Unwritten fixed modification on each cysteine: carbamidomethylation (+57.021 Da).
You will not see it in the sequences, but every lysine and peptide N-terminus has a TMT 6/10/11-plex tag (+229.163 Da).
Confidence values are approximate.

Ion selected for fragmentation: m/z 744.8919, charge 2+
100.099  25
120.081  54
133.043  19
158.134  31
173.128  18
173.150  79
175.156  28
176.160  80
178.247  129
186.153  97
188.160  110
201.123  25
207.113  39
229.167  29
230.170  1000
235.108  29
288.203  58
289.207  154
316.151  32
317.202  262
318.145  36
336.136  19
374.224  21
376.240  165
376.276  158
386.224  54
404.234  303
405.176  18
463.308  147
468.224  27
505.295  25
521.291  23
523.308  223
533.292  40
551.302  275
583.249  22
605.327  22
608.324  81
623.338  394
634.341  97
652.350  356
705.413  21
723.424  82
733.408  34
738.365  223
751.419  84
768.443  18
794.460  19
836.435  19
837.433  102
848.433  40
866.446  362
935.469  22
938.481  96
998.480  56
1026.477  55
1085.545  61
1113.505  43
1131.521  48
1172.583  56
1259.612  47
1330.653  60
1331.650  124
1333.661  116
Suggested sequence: SSFTVDCSK
Match probability: 99%
Alternatives: none close
Intensity explained: 78%
Cleavages seen: 8 of 8
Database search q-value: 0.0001
Source protein: Filamin-A (FLNA, P21333)
Taxon: Homo sapiens
Neutral mass: 1487.769 Da
Interpreted peaks:
100.099  25 [unassigned]
120.081  54 [Imm-F]
133.043  19 [Imm-C(cam)]
158.134  31 [unassigned]
173.128  18 [internal TV-CO]
173.150  79 [unassigned]
175.156  28 [unassigned]
176.160  80 [unassigned]
178.247  129 [unassigned]
186.153  97 [unassigned]
188.160  110 [unassigned]
201.123  25 [internal TV]
207.113  39 [internal SF-CO]
229.167  29 [unassigned]
230.170  1000 [cleaved tag]
235.108  29 [internal SF]
288.203  58 [unassigned]
289.207  154 [a(1)]
316.151  32 [internal TVD]
317.202  262 [b(1)]
318.145  36 [unassigned]
336.136  19 [unassigned]
374.224  21 [unassigned]
376.240  165 [a(2)]
376.276  158 [y(1)]
386.224  54 [b(2)-H2O]
404.234  303 [b(2)]
405.176  18 [unassigned]
463.308  147 [y(2)]
468.224  27 [unassigned]
505.295  25 [unassigned]
521.291  23 [unassigned]
523.308  223 [a(3)]
533.292  40 [b(3)-H2O]
551.302  275 [b(3)]
583.249  22 [unassigned]
605.327  22 [y(3)-H2O]
608.324  81 [unassigned]
623.338  394 [y(3)]
634.341  97 [b(4)-H2O]
652.350  356 [b(4)]
705.413  21 [unassigned]
723.424  82 [a(5)]
733.408  34 [b(5)-H2O]
738.365  223 [y(4)]
751.419  84 [b(5)]
768.443  18 [unassigned]
794.460  19 [unassigned]
836.435  19 [unassigned]
837.433  102 [y(5)]
848.433  40 [b(6)-H2O]
866.446  362 [b(6)]
935.469  22 [unassigned]
938.481  96 [y(6)]
998.480  56 [a(7)]
1026.477  55 [b(7)]
1085.545  61 [y(7)]
1113.505  43 [b(8)]
1131.521  48 [unassigned]
1172.583  56 [y(8)]
1259.612  47 [unassigned]
1330.653  60 [unassigned]
1331.650  124 [unassigned]
1333.661  116 [unassigned]

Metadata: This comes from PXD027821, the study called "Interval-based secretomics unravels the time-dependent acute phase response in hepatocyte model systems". organism=Homo sapiens. Conditions of this sample: material: secretome (cell culture supernatant). Protease used: trypsin. Data acquired on Q Exactive.